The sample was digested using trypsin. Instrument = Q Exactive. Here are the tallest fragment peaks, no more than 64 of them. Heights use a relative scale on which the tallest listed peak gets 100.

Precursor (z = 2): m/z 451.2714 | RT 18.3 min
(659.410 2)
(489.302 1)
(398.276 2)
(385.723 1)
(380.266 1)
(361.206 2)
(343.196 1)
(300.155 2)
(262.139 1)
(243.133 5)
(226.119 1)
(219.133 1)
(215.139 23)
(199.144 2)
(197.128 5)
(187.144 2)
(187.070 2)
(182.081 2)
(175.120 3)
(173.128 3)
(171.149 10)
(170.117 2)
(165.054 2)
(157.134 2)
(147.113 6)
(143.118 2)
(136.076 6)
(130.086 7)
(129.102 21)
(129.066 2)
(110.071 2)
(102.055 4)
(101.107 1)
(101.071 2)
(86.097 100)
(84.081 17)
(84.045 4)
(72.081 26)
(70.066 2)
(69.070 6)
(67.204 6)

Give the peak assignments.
{"y1 +K": 147.113, "y2 +D": 262.139, "y3 +V": 361.206, "y4 +K": 489.302, "y6 +GI": 659.410, "b2 +IE": 243.133, "b3 +G": 300.155, "y1-H2O": 129.102, "y1-NH3": 130.086, "y3-H2O": 343.196, "y7-H2O²⁺": 385.723, "a2": 215.139, "int. EG": 187.070, "int. GIKV": 398.276, "imm(V)": 72.081, "imm(E-H2O)": 84.045, "imm(K-NH3)": 84.081, "imm(L/I)": 86.097, "imm(K)": 101.107, "imm(E)": 102.055}

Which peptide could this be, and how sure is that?
IEGIKVDK (confidence 99%)